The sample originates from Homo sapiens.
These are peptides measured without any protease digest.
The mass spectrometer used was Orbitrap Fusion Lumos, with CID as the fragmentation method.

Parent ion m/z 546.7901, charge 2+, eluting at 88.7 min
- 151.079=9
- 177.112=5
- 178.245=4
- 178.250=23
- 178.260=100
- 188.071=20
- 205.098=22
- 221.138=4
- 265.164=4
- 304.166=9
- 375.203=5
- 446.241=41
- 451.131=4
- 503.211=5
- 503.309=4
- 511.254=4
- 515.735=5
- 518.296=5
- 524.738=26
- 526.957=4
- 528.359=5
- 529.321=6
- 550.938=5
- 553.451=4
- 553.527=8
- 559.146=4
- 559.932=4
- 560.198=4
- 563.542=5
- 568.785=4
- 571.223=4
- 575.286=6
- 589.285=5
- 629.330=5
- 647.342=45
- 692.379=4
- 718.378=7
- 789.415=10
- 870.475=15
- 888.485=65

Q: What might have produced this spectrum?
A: TVAEFVAAVW (0.99)

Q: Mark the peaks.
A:
| m/z | ion |
|---|---|
| 888.485 | b9 |
| 647.342 | b6 |
| 446.241 | y4 |
| 205.098 | y1 |
| 870.475 | b9-H2O |
| 789.415 | b8 |
| 304.166 | y2 |
| 718.378 | b7 |
| 629.330 | b6-H2O |
| 375.203 | y3 |
| 692.379 | y6 |

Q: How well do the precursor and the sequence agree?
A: The computed m/z is 546.7898; the error is therefore +0.5 ppm.

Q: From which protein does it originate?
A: Diphosphomevalonate decarboxylase (MVD, P53602), residues 318 to 327.